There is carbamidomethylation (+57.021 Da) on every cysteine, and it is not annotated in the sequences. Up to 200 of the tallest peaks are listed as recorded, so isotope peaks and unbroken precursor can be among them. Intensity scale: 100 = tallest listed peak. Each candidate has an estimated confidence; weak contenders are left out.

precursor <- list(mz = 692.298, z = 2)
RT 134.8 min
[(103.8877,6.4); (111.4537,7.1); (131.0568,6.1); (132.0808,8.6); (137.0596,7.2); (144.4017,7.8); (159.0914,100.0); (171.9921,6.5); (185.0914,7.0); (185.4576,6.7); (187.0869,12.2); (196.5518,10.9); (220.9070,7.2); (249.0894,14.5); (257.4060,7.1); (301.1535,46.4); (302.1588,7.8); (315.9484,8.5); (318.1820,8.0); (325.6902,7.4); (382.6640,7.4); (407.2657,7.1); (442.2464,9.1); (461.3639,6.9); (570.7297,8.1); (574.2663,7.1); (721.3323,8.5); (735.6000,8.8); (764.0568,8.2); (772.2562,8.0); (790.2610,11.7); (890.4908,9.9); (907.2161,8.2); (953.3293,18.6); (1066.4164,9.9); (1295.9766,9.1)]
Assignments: imm W = 159.0914 | y2 = 318.1820 | b9 = 953.3293 | b10 = 1066.4164
Putative peptide: YPGGDCTSDIWL
Estimated probability: 0.60
Precursor neutral mass: 1382.581 Da

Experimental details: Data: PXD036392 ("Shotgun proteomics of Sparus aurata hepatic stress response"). Sample species: Sparus aurata. Sample details: material: liver; trial: net handling; time: 45 days. Cleavage enzyme: trypsin. Instrument for these spectra: Q Exactive.